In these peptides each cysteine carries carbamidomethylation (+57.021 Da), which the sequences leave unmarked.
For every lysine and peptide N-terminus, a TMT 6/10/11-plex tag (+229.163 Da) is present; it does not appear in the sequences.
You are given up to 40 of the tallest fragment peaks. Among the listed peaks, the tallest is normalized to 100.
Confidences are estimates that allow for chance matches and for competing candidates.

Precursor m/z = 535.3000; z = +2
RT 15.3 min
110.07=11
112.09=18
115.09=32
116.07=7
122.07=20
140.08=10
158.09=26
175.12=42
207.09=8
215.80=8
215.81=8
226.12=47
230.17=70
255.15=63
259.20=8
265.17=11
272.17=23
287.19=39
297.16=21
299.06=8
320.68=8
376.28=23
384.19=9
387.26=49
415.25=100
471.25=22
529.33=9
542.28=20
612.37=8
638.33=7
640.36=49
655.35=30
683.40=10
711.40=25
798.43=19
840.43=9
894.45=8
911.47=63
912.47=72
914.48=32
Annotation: 415.25: b2; 230.17: whole tag; 255.15: y2-NH3; 387.26: a2; 640.36: b4; 226.12: internal QP; 175.12: y1; 287.19: b1; 655.35: y6; 158.09: y1-NH3; 711.40: b5; 272.17: y2; 297.16: internal PQA; 798.43: b6; 112.09: imm(R-NH3); 683.40: a5; 384.19: internal PQAS; 612.37: a4; 259.20: a1; 638.33: y6-NH3
Proposed sequence: GQPQASPR
Chance of being right: 90%
Intensity explained: 63%
From protein: Growth factor receptor-bound protein 10 (Grb10, Q60760)
Protein's organism: Mus musculus
Measured neutral mass: 1068.585 Da
Order not shown by the fragments: P3-Q4

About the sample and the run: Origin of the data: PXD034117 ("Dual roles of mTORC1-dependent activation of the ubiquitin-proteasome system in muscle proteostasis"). Sample from Mus musculus. Sample details: material: skeletal muscle. Protein digestion was performed with trypsin. Instrument used: Q Exactive HF.